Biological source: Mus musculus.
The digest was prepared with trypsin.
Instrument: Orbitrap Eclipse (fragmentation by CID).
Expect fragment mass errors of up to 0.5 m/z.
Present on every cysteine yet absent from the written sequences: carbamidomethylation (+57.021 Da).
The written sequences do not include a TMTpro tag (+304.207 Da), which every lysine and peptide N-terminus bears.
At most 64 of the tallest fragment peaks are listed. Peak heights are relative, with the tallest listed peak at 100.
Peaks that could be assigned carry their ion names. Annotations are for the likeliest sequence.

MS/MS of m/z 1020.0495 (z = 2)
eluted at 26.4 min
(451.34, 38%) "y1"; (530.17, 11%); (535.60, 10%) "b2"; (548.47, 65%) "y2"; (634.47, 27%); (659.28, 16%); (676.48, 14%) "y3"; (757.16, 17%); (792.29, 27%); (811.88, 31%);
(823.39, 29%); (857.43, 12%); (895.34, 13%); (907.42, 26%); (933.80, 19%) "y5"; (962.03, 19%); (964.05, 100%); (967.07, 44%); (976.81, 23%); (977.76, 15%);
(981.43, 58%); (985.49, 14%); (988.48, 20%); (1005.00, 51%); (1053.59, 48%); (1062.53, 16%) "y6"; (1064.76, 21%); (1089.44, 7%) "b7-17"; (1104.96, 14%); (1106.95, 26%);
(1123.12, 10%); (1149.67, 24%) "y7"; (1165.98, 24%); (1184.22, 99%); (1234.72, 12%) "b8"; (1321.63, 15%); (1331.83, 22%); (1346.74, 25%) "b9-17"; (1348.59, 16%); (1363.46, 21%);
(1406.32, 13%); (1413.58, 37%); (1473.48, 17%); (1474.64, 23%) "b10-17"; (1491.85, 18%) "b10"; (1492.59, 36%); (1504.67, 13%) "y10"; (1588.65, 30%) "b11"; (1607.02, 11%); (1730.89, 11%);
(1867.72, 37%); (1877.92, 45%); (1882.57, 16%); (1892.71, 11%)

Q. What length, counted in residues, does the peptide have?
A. It has 12 residues.

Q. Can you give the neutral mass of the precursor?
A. The m/z less the proton mass (1.00728), all multiplied by 2, is 2038.084 Da.

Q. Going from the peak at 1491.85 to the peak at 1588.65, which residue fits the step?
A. Here the gap is 96.80, a match for proline (P) with its residue mass of 97.05.

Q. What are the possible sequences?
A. ETLQNSEQEQPK - 0.99

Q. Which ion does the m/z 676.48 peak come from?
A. Ion: y3. m/z: 676.48. Corresponds to the last 3 residues (QPK), charge 1+.